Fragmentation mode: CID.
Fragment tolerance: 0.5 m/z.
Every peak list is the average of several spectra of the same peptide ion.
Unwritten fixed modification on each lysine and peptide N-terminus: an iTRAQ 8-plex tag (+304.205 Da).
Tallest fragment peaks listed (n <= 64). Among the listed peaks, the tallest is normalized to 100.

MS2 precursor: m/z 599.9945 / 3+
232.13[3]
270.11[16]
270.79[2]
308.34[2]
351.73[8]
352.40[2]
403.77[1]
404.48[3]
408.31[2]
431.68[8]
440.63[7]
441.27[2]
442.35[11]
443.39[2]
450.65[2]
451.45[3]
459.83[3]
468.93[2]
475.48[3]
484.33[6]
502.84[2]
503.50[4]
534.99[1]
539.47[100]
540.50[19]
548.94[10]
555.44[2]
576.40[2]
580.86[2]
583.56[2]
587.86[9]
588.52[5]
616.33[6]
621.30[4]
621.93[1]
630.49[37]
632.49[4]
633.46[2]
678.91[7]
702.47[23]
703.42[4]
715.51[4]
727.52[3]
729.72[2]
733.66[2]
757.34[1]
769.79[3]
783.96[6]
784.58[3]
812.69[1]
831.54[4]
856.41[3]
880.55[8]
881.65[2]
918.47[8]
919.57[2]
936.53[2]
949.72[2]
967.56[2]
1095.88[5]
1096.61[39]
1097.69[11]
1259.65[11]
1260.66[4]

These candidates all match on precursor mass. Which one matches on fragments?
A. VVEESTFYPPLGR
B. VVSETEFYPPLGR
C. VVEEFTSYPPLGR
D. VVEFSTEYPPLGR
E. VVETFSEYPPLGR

Answer: E

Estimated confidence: near certain, 99%
Explained peaks: {"y(5)": 539.47, "b(7)": 1096.61, "b(8)^2": 630.49, "y(6)": 702.47, "y(5) M+1": 540.50, "y(5)^2": 270.11, "b(8)": 1259.65, "b(7) M+1": 1097.69, "y(4)": 442.35, "b(7)^2": 548.94, "y(6)^2": 351.73, "y(8)": 918.47, "b(5)": 880.55, "b(9)^2": 678.91, "b(6)^2": 484.33, "b(11)^2": 783.96, "y(6) M+1": 703.42, "b(2)": 503.50, "y(7)": 831.54, "b(8) M+1": 1260.66, "b(3)": 632.49, "b(4)-H2O": 715.51, "b(1)": 404.48, "y(8)^2": 459.83, "b(10)^2": 727.52, "y(2)": 232.13, "b(5) M+1": 881.65, "b(6)": 967.56, "y(8) M+1": 919.57, "y(4) M+1": 443.39, "b(3) M+1": 633.46}